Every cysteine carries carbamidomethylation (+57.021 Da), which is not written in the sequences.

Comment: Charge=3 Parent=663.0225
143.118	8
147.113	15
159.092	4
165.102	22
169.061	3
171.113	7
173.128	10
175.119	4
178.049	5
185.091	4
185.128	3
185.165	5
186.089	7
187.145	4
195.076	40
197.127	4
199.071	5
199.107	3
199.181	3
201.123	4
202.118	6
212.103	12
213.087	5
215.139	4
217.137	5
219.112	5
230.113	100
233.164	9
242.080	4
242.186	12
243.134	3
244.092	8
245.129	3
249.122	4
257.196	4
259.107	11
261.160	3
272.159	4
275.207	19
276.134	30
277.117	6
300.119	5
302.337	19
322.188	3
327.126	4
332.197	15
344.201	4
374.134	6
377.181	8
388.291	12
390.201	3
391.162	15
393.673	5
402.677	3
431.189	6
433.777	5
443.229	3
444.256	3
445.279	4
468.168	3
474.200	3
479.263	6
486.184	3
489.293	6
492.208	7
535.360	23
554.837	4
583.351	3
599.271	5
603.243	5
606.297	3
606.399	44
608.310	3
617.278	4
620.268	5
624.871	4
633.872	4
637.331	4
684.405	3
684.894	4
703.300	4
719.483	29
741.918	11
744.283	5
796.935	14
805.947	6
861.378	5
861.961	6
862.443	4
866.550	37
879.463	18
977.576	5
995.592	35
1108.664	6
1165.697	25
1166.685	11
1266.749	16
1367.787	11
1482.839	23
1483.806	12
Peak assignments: y1+ at 147.113; y2+ at 275.207; y3+ at 388.291; y4+ at 535.360; y5+ at 606.399; y6+ at 719.483; y7+ at 866.550; y7++ at 433.777; y8+ at 995.592; y9+ at 1108.664; y9++ at 554.837; y10+ at 1165.697; y10++ at 583.351; y11+ at 1266.749; y11++ at 633.872; y12+ at 1367.787; y12++ at 684.405; y13+ at 1482.839; y13++ at 741.918; y14++ at 805.947; b2+ at 230.113; b3+ at 377.181; b5+ at 620.268; y2-H2O+ at 257.196; y8-H2O+ at 977.576; y8-H2O++ at 489.293; y11-H2O++ at 624.871; y14-H2O++ at 796.935; b2-H2O+ at 212.103; b2-NH3+ at 213.087; b5-NH3+ at 603.243; b6-H2O+ at 703.300; b8-H2O+ at 861.378; a2+ at 202.118; internal-GL-CO at 143.118; internal-GL at 171.113; internal-IA at 185.128; internal-LE-CO at 215.139; internal-AF at 219.112; internal-FI-CO at 233.164; internal-LK at 242.186; internal-LE at 243.134; internal-QD at 244.092; internal-EF-CO at 249.122; internal-EF-H2O at 259.107; internal-FI at 261.160; internal-TGL at 272.159; internal-QF at 276.134; internal-EF at 277.117; internal-FIA at 332.197; internal-LEF at 390.201; internal-FQD at 391.162; internal-IAFL at 445.279; internal-FIAF at 479.263; internal-FQDT at 492.208
Candidates, best first:
1. TQFQDTTGLEFIAFLKK | 0.99
Share of listed intensity explained: 70% | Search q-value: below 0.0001 | Order taken from the database: T1-Q2

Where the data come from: Taxonomy: Giardia duodenalis assemblage B. Recorded for this sample: strain: WBC6; material: trophozoites; genotype: wild type (untransfected); medium: modified TYI-S-33. enzyme=trypsin. These are HCD spectra acquired on Q Exactive HF.